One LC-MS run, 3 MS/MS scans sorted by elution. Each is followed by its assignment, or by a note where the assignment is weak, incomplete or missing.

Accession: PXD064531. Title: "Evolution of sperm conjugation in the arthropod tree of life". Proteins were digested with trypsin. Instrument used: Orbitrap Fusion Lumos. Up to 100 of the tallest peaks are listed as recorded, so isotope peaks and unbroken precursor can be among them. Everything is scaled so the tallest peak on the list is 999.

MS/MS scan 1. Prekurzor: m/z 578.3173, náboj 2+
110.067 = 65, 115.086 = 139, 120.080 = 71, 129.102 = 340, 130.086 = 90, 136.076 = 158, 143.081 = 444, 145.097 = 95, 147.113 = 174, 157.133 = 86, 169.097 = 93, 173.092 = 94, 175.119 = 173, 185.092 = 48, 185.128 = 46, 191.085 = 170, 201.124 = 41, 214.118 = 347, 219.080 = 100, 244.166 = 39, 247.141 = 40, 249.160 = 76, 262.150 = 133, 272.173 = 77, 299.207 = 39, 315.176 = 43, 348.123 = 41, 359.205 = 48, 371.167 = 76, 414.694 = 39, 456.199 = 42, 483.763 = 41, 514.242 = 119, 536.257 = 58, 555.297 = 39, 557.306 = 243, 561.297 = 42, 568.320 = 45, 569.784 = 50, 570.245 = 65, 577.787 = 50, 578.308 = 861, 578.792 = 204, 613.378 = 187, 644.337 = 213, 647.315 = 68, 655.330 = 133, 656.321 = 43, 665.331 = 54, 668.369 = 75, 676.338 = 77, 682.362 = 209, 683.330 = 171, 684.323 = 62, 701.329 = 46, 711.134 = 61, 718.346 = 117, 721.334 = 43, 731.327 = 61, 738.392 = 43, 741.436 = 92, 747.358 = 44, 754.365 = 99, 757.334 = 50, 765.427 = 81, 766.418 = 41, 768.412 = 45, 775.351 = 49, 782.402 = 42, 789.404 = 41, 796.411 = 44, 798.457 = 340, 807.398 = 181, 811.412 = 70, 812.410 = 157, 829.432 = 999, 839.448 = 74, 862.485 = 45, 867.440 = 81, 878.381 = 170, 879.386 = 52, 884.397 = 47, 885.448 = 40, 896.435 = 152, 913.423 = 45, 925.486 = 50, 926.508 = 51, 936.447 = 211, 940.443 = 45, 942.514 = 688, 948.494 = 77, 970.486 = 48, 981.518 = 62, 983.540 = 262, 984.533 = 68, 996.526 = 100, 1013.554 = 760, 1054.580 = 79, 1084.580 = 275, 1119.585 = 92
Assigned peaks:
- 147.113: y1 +K
- 568.320: y4 +H[Carbamidomethyl]NI
- 682.362: y5 +N
- 829.432: y6 +F
- 942.514: y7 +L
- 1013.554: y8 +A
- 1084.580: y9 +A
- 143.081: b2 +AA
- 214.118: b3 +A
- 896.435: b8
- 129.102: y1-H2O
- 130.086: y1-NH3
- 665.331: y5-NH3
- 812.410: y6-NH3
- 925.486: y7-NH3
- 996.526: y8-NH3
- 115.086: a2
- 157.133: AL-CO internal
- 185.128: AL internal
- 456.199: FNH[Carbamidomethyl] internal
- 536.257: NH[Carbamidomethyl]NI internal
- 570.245: FNH[Carbamidomethyl]N internal
- 120.080: immonium F
Peptide candidates:
1) AAALFNH[Carbamidomethyl]NIK (75%)

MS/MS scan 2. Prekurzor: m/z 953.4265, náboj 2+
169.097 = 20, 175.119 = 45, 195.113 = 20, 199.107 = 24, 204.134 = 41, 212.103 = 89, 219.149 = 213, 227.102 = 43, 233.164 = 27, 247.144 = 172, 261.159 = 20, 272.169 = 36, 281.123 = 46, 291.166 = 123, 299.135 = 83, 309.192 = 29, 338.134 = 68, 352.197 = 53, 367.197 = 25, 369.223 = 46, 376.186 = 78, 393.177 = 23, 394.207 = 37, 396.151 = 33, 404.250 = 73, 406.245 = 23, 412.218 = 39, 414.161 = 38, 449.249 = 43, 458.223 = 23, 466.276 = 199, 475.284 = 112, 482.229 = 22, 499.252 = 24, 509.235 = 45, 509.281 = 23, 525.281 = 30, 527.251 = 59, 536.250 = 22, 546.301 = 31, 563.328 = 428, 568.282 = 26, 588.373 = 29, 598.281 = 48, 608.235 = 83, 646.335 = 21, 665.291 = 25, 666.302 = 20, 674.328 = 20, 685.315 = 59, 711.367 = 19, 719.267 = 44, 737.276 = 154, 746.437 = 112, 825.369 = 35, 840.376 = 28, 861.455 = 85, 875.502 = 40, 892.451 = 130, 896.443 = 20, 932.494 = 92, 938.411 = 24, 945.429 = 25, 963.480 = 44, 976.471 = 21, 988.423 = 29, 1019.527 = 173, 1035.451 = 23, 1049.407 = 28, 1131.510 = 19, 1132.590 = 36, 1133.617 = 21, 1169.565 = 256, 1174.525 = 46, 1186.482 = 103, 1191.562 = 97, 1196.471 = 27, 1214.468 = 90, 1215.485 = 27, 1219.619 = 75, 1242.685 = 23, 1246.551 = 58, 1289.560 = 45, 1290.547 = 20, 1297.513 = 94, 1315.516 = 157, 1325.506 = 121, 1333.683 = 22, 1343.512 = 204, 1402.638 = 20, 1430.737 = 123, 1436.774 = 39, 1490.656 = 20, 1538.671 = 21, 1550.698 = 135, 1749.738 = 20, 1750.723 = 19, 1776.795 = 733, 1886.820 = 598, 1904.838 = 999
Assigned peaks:
- 175.119: y1 +R
- 272.169: y2 +P
- 369.223: y3 +P
- 466.276: y4 +P
- 563.328: y5 +P
- 1169.565: y10
- 1550.698: y13 +MID[Cation:Na]
- 840.376: y14 2+ +E
- 1776.795: y15 +P
- 227.102: b2 +EP
- 737.276: b6
- 1214.468: b10
- 1343.512: b11 +E
- 352.197: y3-NH3
- 449.249: y4-NH3
- 546.301: y5-NH3
- 1289.560: y11-NH3
- 1402.638: y12-NH3
- 338.134: b3-H2O
- 719.267: b6-H2O
- 1049.407: b9-H2O
- 1196.471: b10-H2O
- 1325.506: b11-H2O
- 199.107: a2
- 1186.482: a10
- 1315.516: a11
- 608.235: PEMID[Cation:Na] internal
Peptide candidates:
1) EPEMIDWSGFEPPPPR plus a sodium ion in place of a proton (+21.982 Da), site not determined (90%)

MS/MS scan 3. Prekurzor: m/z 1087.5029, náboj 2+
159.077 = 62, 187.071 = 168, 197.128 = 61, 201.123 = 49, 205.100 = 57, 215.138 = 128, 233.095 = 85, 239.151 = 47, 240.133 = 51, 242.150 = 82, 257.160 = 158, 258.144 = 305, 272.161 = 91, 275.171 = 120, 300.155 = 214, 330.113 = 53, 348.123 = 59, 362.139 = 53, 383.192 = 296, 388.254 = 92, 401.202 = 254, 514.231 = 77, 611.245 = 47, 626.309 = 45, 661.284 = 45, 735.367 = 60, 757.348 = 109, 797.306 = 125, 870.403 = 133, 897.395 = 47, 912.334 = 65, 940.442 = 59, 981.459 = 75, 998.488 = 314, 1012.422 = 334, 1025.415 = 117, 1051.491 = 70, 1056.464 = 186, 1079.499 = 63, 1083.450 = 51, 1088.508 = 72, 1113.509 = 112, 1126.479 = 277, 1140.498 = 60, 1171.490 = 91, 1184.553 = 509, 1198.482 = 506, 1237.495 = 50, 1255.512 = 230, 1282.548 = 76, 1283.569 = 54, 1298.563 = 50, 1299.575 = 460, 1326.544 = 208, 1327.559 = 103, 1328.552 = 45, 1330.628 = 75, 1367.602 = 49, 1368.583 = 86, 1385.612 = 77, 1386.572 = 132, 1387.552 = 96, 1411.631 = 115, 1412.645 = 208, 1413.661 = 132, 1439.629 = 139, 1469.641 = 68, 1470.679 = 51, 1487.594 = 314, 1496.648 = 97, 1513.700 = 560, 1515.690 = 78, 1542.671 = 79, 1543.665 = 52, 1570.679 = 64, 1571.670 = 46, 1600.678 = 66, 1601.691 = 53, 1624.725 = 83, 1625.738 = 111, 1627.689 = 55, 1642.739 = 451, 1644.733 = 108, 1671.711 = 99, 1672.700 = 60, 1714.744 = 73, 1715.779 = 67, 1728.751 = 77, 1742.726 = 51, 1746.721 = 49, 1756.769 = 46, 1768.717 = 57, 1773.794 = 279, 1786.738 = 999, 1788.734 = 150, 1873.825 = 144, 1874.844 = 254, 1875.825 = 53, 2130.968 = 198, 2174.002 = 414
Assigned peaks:
- 275.171: y2 +QK
- 388.254: y3 +I
- 735.367: y6 +MTD
- 1113.509: y9 +D[Cation:Na]QI
- 1184.553: y10 +A
- 1299.575: y11 +D
- 1513.700: y13 +TL
- 1642.739: y14 +E
- 1773.794: y15 +M
- 1874.844: y16 +T
- 187.071: b2 +DA
- 300.155: b3 +I
- 401.202: b4 +T
- 661.284: b6 +ME
- 1198.482: b11
- 1326.544: b12 +Q
- 1439.629: b13 +I
- 1570.679: b14 +M
- 1671.711: b15 +T
- 1786.738: b16 +D
- 257.160: y2-H2O
- 258.144: y2-NH3
- 1282.548: y11-NH3
- 1625.738: y14-NH3
- 1756.769: y15-NH3
- 383.192: b4-H2O
- 514.231: b5-H2O
- 1768.717: b16-H2O
- 159.077: a2
- 272.161: a3
- 1411.631: a13
- 1542.671: a14
- 2174.002: parent
- 197.128: IT-H2O internal
- 205.100: TM-CO internal
- 215.138: IT internal
- 233.095: TM internal
- 242.150: QI internal
- 330.113: MTD-H2O internal
- 348.123: MTD internal
- 362.139: TME internal
- 1327.559: b12 isotope
- 1328.552: b12 2nd isotope
- 1543.665: a14 isotope
- 1571.670: b14 isotope
Peptide candidates:
1) DAITMETLDADQIMTDIQK + a sodium ion in place of a proton (+21.982 Da) (site open) (90%)